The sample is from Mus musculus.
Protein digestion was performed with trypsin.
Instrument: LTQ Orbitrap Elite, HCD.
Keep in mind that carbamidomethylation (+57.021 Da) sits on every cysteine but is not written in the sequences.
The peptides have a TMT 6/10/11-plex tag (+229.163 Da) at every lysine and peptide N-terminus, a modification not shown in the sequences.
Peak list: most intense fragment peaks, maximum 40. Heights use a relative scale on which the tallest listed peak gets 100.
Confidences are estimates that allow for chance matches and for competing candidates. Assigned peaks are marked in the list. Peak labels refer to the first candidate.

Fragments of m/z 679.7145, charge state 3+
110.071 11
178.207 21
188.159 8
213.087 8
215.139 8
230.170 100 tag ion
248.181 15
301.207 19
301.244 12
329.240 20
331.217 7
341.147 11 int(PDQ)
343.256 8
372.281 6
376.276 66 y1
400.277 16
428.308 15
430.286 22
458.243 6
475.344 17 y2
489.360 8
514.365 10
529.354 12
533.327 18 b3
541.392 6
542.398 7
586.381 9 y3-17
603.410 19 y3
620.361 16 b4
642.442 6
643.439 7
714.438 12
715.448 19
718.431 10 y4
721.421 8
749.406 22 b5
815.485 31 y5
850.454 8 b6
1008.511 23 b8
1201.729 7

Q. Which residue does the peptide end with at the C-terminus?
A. It is lysine (K).

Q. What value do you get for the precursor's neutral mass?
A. The m/z less the proton mass (1.00728), all multiplied by 3, is 2036.122 Da.

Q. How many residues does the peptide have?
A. Peptide length = 15 residues.

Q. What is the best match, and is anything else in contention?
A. FGVSETTGLTPDQVK
Estimated confidence: almost certain, 99%

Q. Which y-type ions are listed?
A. y1, y2, y3, y4 and y5.

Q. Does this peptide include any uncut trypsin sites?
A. Count: 0.

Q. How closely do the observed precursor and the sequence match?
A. The theoretical value, m/z 679.7138, yields a relative error of +1.0 ppm.

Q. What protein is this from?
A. Sarcoplasmic/endoplasmic reticulum calcium ATPase 1 (Atp2a1, Q8R429), residues 16 to 30.